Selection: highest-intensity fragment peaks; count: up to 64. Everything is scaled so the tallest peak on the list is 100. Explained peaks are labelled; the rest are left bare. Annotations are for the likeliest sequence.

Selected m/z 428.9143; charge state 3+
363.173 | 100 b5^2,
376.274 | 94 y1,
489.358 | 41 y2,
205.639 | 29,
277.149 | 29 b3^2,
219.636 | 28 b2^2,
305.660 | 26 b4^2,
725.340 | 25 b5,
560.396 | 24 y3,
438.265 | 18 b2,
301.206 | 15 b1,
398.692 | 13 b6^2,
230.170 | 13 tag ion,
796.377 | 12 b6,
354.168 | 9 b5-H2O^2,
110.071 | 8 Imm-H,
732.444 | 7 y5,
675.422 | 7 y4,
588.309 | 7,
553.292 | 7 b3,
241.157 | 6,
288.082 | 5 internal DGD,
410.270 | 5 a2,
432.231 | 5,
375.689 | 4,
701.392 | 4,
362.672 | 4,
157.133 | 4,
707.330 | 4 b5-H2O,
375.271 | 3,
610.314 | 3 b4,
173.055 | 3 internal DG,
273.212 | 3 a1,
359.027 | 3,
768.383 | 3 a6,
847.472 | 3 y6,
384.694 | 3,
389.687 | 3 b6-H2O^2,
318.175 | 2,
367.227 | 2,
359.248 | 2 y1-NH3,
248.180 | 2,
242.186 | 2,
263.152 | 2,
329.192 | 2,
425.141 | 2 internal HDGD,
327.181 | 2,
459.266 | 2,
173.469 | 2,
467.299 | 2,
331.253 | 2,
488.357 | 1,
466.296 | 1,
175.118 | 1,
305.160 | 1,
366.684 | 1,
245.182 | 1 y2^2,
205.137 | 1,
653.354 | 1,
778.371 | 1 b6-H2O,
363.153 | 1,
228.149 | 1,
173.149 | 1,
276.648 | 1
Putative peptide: [TMT6plex]-AHDGDAIK[TMT6plex] 99%
Cleavages seen: 7 of 7
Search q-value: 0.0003
Source protein: Nascent polypeptide-associated complex subunit alpha-like UBA domain-containing protein (CTHT_0058830, G0SCY6)
Taxon: Chaetomium thermophilum
Stretches of unproven order: none

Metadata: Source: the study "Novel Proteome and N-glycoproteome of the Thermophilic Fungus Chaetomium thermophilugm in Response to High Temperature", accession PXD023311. Organism: Thermochaetoides thermophila. The sample: strain: CGMCC 3.17990; material: mycelium; medium: CCM medium; time: 3 days growth; temperature: 30, 50 and 55 °C mixed in one TMT set; fraction: 6. The enzyme used for digestion was trypsin. The spectra come from Q Exactive Plus, and fragmentation was by HCD.